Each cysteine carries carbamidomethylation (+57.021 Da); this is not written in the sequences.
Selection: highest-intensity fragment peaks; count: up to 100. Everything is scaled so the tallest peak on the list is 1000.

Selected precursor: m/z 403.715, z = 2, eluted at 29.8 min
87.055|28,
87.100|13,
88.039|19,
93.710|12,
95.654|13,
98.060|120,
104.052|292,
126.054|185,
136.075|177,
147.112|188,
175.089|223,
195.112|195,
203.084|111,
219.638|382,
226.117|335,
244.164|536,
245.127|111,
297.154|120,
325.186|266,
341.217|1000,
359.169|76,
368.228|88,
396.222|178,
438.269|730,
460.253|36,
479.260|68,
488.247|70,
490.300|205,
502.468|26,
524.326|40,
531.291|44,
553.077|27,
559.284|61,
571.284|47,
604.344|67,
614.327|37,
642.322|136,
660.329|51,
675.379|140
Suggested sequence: MANPFVK, firm, 98%
Monoisotopic mass: 805.4156 Da; Intensity explained: 19%; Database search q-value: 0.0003; From protein: 35 kDa protein (MSMEG_2695, A0QVU2); Position in protein: 1-7; Residues whose order the peaks leave open: P4-V6
Explained peaks: 87.06 (immonium N), 104.05 (immonium M), 147.11 (y1), 175.09 (a2), 203.08 (b2), 490.30 (y4), 604.34 (y5), 675.38 (y6)
Likely co-fragmented peptide: APQVYTIPPPK, charge 3, m/z 404.23; its peaks: 244.16 (y2), 297.15 (b3), 341.22 (y3), 396.22 (b4), 438.27 (y4), 559.28 (b5), 660.33 (b6)

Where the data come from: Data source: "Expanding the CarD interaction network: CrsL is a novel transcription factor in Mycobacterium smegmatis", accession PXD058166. Organism: Mycolicibacterium smegmatis. Experimental condition: material: cells; genotype: ApeB-FLAG; treatment: anhydrotetracycline induction; dose: 10 ng/mL anhydrotetracycline; time: stationary phase (24 h); medium: Middlebrook 7H9 with 0.2% glycerol and 0.05% Tween 80; extract: anti-FLAG immunoprecipitation eluate. The peptides come from proteins digested with trypsin. Instrument and fragmentation method: Orbitrap Fusion Lumos, HCD.